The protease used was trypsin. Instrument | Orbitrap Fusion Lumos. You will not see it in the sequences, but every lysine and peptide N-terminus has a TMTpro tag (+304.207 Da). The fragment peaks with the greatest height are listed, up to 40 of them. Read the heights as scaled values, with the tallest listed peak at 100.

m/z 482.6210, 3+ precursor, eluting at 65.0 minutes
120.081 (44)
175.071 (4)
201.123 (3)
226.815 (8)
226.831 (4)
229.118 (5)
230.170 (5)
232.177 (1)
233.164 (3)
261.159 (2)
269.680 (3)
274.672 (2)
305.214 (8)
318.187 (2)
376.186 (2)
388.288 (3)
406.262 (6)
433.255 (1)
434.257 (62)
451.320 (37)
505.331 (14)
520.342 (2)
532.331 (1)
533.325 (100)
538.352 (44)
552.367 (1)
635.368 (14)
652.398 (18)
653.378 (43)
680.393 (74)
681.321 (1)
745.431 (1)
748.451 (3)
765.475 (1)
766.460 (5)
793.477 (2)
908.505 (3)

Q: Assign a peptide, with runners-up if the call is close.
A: {"EVFLDSK": 0.99}

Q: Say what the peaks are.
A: y1 +K at 451.320, y2 +S at 538.352, y2²⁺ at 269.680, y3 +D at 653.378, y4 +L at 766.460, b1 +E at 434.257, b2 +V at 533.325, b3 +F at 680.393, b4 +L at 793.477, b5 +D at 908.505, y2-H2O at 520.342, y3-H2O at 635.368, y3-H2O²⁺ at 318.187, y4-H2O at 748.451, a1 at 406.262, a2 at 505.331, a3 at 652.398, internal-LD-CO at 201.123, internal-LD at 229.118, internal-FL-CO at 233.164, internal-FL at 261.159, internal-FLD at 376.186, imm F at 120.081, intact tag at 305.214

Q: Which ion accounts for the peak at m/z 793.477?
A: Ion b4 is the peak at m/z 793.477: the first 4 residues (EVFL), charge 1+.